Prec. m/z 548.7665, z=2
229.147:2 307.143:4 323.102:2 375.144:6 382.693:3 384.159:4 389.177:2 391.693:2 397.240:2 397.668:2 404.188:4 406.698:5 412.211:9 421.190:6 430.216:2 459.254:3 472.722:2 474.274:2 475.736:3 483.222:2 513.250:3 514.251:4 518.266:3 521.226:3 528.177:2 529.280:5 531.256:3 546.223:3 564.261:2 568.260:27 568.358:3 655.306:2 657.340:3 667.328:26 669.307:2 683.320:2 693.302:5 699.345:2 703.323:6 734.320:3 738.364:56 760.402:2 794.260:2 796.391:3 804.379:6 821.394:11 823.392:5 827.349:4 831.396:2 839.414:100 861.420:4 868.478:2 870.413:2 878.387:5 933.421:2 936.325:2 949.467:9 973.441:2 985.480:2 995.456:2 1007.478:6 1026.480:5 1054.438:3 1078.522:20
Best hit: AWTAVFNC(cam)K, probability 99%
Modified residues: carbamidomethylation on C8
Chemical formula: C50H73N13O13S
Precursor error: +1.2 ppm
Explained intensity: 57%
Residues the ladder does not order: C8-K9
Fragment ions: 839.414 = y(7); 738.364 = y(6); 568.260 = y(4); 667.328 = y(5); 821.394 = y(7)-H2O; 1007.478 = y(8)-H2O; 421.190 = y(3); 529.280 = b(5); 307.143 = y(2); 513.250 = y(8)^2+; 430.216 = b(4)

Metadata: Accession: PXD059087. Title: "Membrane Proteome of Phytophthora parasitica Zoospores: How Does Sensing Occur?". Sample: Phytophthora nicotianae. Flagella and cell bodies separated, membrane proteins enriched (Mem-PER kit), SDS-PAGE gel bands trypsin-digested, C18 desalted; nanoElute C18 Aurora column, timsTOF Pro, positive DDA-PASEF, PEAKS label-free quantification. Recorded for this sample: material: zoospore flagella membrane fraction; time: zoospore stage; medium: V8 liquid medium, then 2% water agar for 7 days, zoospores released in water; extract: membrane-enriched (Mem-PER), SDS-PAGE gel band in-gel tryptic digest. Protein digestion was performed with trypsin. Source instrument: timsTOF Pro.